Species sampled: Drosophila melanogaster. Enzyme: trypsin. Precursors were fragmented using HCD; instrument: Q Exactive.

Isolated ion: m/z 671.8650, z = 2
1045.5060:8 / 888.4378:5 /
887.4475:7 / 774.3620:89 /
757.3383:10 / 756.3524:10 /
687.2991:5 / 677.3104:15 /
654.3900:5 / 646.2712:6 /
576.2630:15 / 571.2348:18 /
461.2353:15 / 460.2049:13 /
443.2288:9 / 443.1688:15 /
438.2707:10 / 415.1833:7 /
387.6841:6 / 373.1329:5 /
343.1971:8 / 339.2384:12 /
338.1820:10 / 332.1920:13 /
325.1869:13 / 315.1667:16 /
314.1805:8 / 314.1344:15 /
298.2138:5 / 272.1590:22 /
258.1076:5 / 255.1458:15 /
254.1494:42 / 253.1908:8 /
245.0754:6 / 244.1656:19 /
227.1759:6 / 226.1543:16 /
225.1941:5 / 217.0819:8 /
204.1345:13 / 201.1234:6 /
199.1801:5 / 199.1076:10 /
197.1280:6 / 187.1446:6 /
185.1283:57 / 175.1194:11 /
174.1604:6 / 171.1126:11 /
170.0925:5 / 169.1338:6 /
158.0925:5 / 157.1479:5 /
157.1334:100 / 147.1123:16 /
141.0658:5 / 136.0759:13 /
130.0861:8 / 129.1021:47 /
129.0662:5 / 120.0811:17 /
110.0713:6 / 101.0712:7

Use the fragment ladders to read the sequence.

The precursor is at m/z 671.8650, its charge is 2+, and its neutral mass is 1341.715 Da.

Take water plus a proton (19.018) as the start and read the y series from the C-terminus:
y1 147.1123: +128.0945 = K
y2 204.1345: +57.0222 = G
y3 332.1920: +128.0575 = Q
y4 461.2353: +129.0433 = E
y5 576.2630: +115.0277 = D
y6 677.3104: +101.0474 = T
y7 774.3620: +97.0516 = P
y8 887.4475: +113.0855 = L/I
y10 1045.5060: +158.0585 = a gap that fits A + S, or G + T (order open)
The gap from the last y ion to the whole peptide (MH+) is 297.22, which corresponds to an unread stretch

b-ion series, N-terminus onward, starting at 1.007 (a proton):
b2 185.1283: +184.1210 = a gap that fits A + L/I (order open)
b3 298.2138: +113.0855 = L/I

Combined: [184.1210 Da]L[158.0585 Da]LPTDEQGK. These steps give only the mass of each gap. L is written for L/I.

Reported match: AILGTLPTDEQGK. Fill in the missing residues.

The gap of 184.1210 is AI, calculated 184.121.
The gap of 158.0585 is GT, calculated 158.069.
Peptide mass: 1341.714 Da (calculated).

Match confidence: 0.99
Ions assigned: imm Q = 101.0712 | y1-H2O = 129.1021 | y1-NH3 = 130.0861 | y1 = 147.1123 | a2 = 157.1334 | internal-LG = 171.1126 | b2 = 185.1283 | internal-PT = 199.1076 | internal-IL-CO = 199.1801 | y2 = 204.1345 | internal-TD = 217.0819 | internal-IL = 227.1759 | internal-DE = 245.0754 | internal-LGT-H2O = 254.1494 | internal-EQ = 258.1076 | internal-LGT = 272.1590 | b3 = 298.2138 | internal-PTD = 314.1344 | y3-H2O = 314.1805 | y3-NH3 = 315.1667 | y3 = 332.1920 | internal-DEQ = 373.1329 | y7²⁺ = 387.6841 | b5-H2O = 438.2707 | y4-H2O = 443.2288 | y4 = 461.2353 | internal-PTDEQ = 571.2348 | y5 = 576.2630 | y6 = 677.3104 | y7-H2O = 756.3524 | y7-NH3 = 757.3383 | y7 = 774.3620 | y8 = 887.4475 | y10 = 1045.5060